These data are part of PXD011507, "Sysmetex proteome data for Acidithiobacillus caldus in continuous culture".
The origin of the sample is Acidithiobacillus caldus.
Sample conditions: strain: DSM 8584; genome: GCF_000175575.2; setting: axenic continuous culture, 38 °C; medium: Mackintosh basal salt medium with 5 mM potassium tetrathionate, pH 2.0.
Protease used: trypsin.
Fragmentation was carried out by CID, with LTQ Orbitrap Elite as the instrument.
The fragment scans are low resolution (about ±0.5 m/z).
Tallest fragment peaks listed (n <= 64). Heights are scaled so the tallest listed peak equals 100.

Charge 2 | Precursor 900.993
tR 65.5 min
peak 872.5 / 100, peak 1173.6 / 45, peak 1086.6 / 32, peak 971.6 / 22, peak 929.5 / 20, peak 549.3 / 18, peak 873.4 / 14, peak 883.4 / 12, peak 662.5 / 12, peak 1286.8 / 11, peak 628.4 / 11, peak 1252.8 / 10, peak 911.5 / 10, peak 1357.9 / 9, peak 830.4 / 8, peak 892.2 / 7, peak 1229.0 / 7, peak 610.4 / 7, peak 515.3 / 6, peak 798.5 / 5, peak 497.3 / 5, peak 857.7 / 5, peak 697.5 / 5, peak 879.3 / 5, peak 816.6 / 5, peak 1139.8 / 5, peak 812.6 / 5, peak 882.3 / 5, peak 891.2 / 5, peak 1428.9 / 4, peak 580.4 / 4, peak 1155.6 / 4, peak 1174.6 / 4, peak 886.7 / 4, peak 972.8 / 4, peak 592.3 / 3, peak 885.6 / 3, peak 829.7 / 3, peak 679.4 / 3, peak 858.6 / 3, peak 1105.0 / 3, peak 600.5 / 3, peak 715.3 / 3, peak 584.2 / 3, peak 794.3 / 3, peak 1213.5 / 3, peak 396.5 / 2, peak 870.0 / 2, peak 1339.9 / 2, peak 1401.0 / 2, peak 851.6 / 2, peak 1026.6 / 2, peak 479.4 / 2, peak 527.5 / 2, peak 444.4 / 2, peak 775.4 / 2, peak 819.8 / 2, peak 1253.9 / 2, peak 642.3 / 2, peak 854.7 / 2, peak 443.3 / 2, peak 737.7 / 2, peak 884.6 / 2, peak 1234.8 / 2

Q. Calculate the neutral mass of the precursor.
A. The neutral mass is 1799.971 Da, from (m/z − 1.00728) × 2.

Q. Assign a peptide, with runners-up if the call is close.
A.
#1 TSAIAALSDVPIISTDAR, 99%

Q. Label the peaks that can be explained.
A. {"549.3": "y5", "662.5": "y6", "775.4": "y7", "872.5": "y8", "971.6": "y9", "1086.6": "y10", "1173.6": "y11", "1286.8": "y12", "1357.9": "y13", "679.4": "y13^2", "1428.9": "y14", "515.3": "b6", "628.4": "b7", "830.4": "b9", "929.5": "b10", "1026.6": "b11", "1139.8": "b12", "1252.8": "b13", "1155.6": "y11-18", "497.3": "b6-18", "610.4": "b7-18", "697.5": "b8-18", "812.6": "b9-18", "911.5": "b10-18", "1234.8": "b13-18", "892.2": "parent-18^2", "873.4": "y8 iso1", "1174.6": "y11 iso1", "1253.9": "b13 iso1"}

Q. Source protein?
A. GTP-binding protein (BAE27_11955, A0A1E7YKI9), residues 18 to 35.